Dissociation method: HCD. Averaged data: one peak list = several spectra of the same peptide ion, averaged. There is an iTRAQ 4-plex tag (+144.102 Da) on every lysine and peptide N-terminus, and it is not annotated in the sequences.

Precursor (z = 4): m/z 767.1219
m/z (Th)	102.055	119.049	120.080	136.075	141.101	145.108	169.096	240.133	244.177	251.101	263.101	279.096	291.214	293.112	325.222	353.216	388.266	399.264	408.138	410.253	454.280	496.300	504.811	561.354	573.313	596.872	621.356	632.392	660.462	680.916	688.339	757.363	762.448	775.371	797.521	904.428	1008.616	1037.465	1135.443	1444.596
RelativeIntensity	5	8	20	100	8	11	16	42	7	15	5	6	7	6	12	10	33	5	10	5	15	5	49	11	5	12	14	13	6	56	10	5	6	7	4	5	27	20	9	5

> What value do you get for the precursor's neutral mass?
Taking the proton mass 1.00728 off the m/z and then multiplying by 4 gives 3064.458 Da.

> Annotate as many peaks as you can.
y1 at 291.214, y2 at 388.266, y3 at 660.462, y4 at 797.521, y4 2+ at 399.264, y6 at 1008.616, y6 2+ at 504.811, y7 2+ at 561.354, y8 2+ at 596.872, y9 2+ at 632.392, y10 2+ at 680.916, y10 3+ at 454.280, y11 2+ at 762.448, b1 at 244.177, b8 at 1135.443, y6-NH3 2+ at 496.300, b3-H3PO4 at 410.253, b4-H3PO4 at 573.313, b5-H3PO4 at 688.339, b6-H3PO4 at 775.371, b8-H3PO4 at 1037.465, b11-H3PO4 at 1444.596, PA-CO internal at 141.101, PA internal at 169.096, PAA internal at 240.133, YD-CO internal at 251.101, FD internal at 263.101, YD internal at 279.096, YE internal at 293.112, PAAL internal at 353.216, DYE internal at 408.138, PNHK internal at 621.356, immonium E at 102.055, immonium F at 120.080, immonium Y at 136.075, whole tag at 145.108

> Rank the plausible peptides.
VPS[+79.9663]YDSFDYEDYPAALPNHKPK (confidence 0.95)

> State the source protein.
Protein C-ets-1 (Ets1, P27577), residues 280 to 301.